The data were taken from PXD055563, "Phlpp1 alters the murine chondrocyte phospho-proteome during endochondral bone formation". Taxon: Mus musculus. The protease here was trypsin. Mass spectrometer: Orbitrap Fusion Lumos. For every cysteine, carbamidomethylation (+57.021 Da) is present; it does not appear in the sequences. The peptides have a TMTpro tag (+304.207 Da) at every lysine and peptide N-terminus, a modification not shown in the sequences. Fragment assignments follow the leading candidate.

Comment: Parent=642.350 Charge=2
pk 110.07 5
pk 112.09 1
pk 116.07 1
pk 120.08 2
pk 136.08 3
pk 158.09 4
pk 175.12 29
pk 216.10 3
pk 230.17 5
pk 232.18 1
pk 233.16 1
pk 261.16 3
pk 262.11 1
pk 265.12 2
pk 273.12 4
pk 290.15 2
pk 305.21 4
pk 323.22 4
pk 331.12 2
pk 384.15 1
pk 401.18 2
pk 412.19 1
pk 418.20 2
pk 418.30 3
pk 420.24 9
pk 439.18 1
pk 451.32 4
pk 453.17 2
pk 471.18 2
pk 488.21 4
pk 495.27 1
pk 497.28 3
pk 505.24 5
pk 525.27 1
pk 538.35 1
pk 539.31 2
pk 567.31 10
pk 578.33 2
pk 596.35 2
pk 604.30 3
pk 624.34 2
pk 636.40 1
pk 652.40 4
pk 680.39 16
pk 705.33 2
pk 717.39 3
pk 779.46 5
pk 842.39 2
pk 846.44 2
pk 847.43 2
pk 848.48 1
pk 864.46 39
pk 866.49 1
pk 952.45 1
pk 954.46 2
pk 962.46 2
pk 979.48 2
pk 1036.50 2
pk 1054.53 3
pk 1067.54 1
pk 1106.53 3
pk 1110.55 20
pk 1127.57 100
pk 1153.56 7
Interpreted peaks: 175.12 = y1 +R, 290.15 = y2 +D, 418.20 = y3 +Q, 505.24 = y4 +S, 604.30 = y5 +V, 717.39 = y6 +L, 864.46 = y7 +F, 420.24 = b1 +D, 567.31 = b2 +F, 680.39 = b3 +L, 779.46 = b4 +V, 866.49 = b5 +S, 158.09 = y1-NH3, 273.12 = y2-NH3, 401.18 = y3-NH3, 488.21 = y4-NH3, 846.44 = y7-H2O, 847.43 = y7-NH3, 848.48 = b5-H2O, 539.31 = a2, 652.40 = a3, 216.10 = int SQ, 233.16 = int FL-CO, 261.16 = int FL, 331.12 = int SQD, 112.09 = imm(R-NH3), 120.08 = imm(F), 305.21 = cleaved tag
Likeliest peptide: DFLVSQDR
Match probability: 0.99
Competing matches: none found
Modified residues: only the fixed ones | Molecular formula: C50[13C]7H91N13[15N]2O18 | Monoisotopic mass: 1282.6842 Da | Matched intensity: 45% | Protein: LRP chaperone MESD (Mesd, Q9ERE7) | Location: 163-170 | Protein's organism: Mus musculus | Precursor neutral mass: 1282.685 Da | Residues the ladder does not order: none